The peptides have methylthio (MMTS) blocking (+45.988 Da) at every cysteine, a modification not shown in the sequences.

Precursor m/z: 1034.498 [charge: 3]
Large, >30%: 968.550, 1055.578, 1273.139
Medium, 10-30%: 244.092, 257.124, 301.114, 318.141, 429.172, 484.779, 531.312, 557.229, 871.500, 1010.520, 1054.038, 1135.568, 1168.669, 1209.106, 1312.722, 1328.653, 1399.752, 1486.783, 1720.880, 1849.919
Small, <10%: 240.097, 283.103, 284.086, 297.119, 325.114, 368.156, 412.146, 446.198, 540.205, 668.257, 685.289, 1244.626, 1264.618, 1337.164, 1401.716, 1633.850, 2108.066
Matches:
1. NADQQGAFYSGLESFSSGSLSPPSRPLSSK 99%
Formula: C134H205N37O48
Calculated monoisotopic mass: 3100.4738 Da
Share of listed intensity explained: 90%
Cleavages seen: 19 of 29
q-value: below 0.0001
Order not shown by the fragments: N1-D3, G11-L12, G18-S19, P23-R25, P26-K30
Fragment annotation:
m/z 531.312: y5
m/z 871.500: y8
m/z 968.550: y9
m/z 484.779: y9²⁺
m/z 1055.578: y10
m/z 1168.669: y11
m/z 1312.722: y13
m/z 1399.752: y14
m/z 1486.783: y15
m/z 1633.850: y16
m/z 1720.880: y17
m/z 1849.919: y18
m/z 1010.520: y20²⁺
m/z 1054.038: y21²⁺
m/z 1135.568: y22²⁺
m/z 1209.106: y23²⁺
m/z 1244.626: y24²⁺
m/z 1273.139: y25²⁺
m/z 1337.164: y26²⁺
m/z 301.114: b3
m/z 429.172: b4
m/z 557.229: b5
m/z 685.289: b7
m/z 1264.618: y25-NH3²⁺
m/z 1328.653: y26-NH3²⁺
m/z 283.103: b3-H2O
m/z 284.086: b3-NH3
m/z 412.146: b4-NH3
m/z 540.205: b5-NH3
m/z 668.257: b7-NH3
m/z 244.092: internal-DQ
m/z 257.124: internal-QQ

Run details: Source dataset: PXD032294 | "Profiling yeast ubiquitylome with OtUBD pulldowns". The sample was obtained from Saccharomyces cerevisiae. The sample: material: whole cell lysate, affinity pulldown eluate; medium: YPD; time: mid-exponential phase. The digesting enzyme was trypsin. These spectra were measured on Q Exactive.